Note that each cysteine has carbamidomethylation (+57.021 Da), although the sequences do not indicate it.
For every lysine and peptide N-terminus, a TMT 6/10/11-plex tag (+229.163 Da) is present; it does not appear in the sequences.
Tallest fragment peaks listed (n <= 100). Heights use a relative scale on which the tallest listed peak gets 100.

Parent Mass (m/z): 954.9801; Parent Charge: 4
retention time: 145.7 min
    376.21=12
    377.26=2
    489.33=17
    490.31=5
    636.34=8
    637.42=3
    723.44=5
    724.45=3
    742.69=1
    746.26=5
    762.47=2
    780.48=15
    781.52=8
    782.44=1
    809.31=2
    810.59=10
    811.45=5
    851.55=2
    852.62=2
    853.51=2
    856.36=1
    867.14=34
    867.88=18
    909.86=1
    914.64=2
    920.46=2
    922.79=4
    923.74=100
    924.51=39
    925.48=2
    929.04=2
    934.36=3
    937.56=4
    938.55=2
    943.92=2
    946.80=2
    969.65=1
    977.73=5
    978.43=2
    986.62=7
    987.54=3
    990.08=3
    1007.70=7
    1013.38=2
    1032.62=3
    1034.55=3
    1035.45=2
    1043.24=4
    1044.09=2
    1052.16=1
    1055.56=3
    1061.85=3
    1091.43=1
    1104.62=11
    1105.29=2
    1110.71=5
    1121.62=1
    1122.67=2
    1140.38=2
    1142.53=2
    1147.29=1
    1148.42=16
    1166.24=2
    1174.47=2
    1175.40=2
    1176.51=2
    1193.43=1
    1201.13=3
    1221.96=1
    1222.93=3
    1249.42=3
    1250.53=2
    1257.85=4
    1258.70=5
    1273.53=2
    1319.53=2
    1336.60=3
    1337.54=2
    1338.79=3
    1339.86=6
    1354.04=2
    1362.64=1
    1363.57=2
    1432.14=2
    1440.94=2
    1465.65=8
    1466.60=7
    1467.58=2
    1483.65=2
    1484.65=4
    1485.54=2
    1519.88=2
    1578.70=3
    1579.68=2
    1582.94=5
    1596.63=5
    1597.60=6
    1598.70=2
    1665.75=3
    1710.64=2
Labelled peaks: 376.21 = y1 +K; 489.33 = y2 +L; 636.34 = y3 +F; 723.44 = y4 +S; 780.48 = y5 +G; 986.62 = y17++; 1043.24 = y18++ +L; 810.59 = b12++; 867.14 = b13++ +I; 923.74 = b14++ +L; 1007.70 = b16++ +PA; 1483.65 = b25++; 762.47 = y5-H2O; 377.26 = y1 M+1; 490.31 = y2 M+1; 637.42 = y3 M+1; 781.52 = y5 M+1
Candidate: HSSVQYSSEQQEILPANDSLAYSDSAGSFLK
Posterior probability: 0.99
Other possibilities: none
Molecular formula: C161[13C]8H260N40[15N]2O58; Monoisotopic mass: 3815.8896 Da; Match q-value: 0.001; Source protein: LysM and putative peptidoglycan-binding domain-containing protein 3 (LYSMD3, Q7Z3D4); Protein's organism: Homo sapiens

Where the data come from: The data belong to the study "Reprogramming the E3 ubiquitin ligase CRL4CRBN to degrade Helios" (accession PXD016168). The sample was prepared from Homo sapiens. Conditions of this sample: run type: fraction series; strain: Jurkat; material: cells; health: T-cell acute lymphoblastic leukemia cell line; time: 4 hours; tmt channels: vehicle (DMSO) x3, ALV1 1 µM, ALV2 1 µM; fraction: 2. Enzyme: trypsin. Tandem mass spectra were obtained on Orbitrap Fusion Lumos by means of CID fragmentation. Fragment masses are of low resolution, good to about 0.5 m/z.